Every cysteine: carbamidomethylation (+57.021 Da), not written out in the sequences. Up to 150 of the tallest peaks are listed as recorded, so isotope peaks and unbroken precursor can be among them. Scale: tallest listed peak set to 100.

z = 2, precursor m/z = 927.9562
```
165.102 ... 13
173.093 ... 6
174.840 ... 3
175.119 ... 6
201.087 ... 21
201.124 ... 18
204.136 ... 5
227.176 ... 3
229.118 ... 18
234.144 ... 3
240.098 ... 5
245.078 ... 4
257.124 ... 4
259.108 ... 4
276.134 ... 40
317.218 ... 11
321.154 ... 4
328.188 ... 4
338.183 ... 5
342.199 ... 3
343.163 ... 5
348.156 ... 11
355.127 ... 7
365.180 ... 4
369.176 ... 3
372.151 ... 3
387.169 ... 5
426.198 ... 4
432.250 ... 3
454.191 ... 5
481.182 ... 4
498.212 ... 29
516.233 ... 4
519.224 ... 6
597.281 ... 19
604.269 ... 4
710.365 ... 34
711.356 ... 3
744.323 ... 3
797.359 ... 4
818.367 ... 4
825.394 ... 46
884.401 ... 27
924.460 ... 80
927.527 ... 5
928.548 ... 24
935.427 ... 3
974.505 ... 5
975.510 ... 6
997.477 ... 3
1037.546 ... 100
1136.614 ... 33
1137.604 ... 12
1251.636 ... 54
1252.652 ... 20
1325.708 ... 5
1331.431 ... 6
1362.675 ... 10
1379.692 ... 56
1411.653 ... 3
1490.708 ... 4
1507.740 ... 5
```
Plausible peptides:
  AEFQQDVIVDLVCYR	99%
PTMs: only the fixed ones
Chemical formula: C82H127N21O26S
Monoisotopic mass: 1853.8982 Da
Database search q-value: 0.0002
Residues whose order the peaks leave open: A1-E2
Fragment matches: 173.093 is a2; 175.119 is y1; 201.087 is b2; 201.124 is internal DL-CO; 229.118 is internal DL; 257.124 is internal QQ; 276.134 is internal FQ; 321.154 is y2-NH3; 328.188 is internal DVI; 338.183 is y2; 343.163 is internal QDV; 348.156 is b3; 372.151 is internal QQD; 481.182 is y3-NH3; 498.212 is y3; 597.281 is y4; 604.269 is b5; 710.365 is y5; 818.367 is b7; 825.394 is y6; 924.460 is y7; 1037.546 is y8; 1136.614 is y9; 1251.636 is y10; 1362.675 is y11-NH3; 1379.692 is y11

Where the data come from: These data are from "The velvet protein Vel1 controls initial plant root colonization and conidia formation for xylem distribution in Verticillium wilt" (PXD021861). Source organism: Verticillium dahliae JR2. Sample conditions: strain: JR2; material: mycelium; medium: potato dextrose medium; time: 72 h growth; extract: GFP-Trap affinity pull-down. Protein digestion was performed with trypsin. Spectrometer: Q Exactive HF. Multiply charged fragments may be listed at their singly charged m/z, since the data were charge-deconvoluted.